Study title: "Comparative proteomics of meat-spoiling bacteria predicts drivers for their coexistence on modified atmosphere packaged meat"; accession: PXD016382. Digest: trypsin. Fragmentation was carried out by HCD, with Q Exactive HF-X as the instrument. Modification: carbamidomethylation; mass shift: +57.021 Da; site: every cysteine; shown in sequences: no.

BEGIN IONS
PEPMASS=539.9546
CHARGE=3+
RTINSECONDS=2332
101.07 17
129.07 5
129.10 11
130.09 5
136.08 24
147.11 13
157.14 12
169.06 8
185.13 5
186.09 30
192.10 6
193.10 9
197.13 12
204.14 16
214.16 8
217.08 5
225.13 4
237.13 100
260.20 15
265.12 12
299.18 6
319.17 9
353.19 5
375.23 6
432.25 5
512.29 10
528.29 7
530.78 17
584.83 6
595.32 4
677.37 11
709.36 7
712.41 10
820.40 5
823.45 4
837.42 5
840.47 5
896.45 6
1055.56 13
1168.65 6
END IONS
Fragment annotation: 147.11 -> y1 | 260.20 -> y2 | 375.23 -> y3 | 512.29 -> y4 | 712.41 -> y6 | 840.47 -> y7 | 1055.56 -> y9 | 528.29 -> y9++ | 1168.65 -> y10 | 584.83 -> y10++ | 677.37 -> y12++ | 265.12 -> b2 | 129.10 -> y1-H2O | 130.09 -> y1-NH3 | 823.45 -> y7-NH3 | 237.13 -> a2 | 186.09 -> internal-GQ | 299.18 -> internal-GQL | 101.07 -> imm Q | 136.08 -> imm Y
Candidate peptides:
* TYGQLSQQSLHDLK [0.99]
PTMs: none; Calculated mass: 1616.8158 Da; Matched intensity: 67%; Backbone bonds with an ion: 9 of 13; Protein match: Cysteine--tRNA ligase (cysS, A0A1D2LV38); Protein positions: 151-164; Measured neutral mass: 1616.842 Da; Order taken from the database: T1-Y2, G3-Q4, S6-Q7, S9-L10
Further peaks fit a co-eluting peptide: QLQNYLDGK/2 at m/z 539.79, with 204.14 -> y2 | 319.17 -> y3 | 432.25 -> y4 | 595.32 -> y5 | 709.36 -> y6 | 837.42 -> y7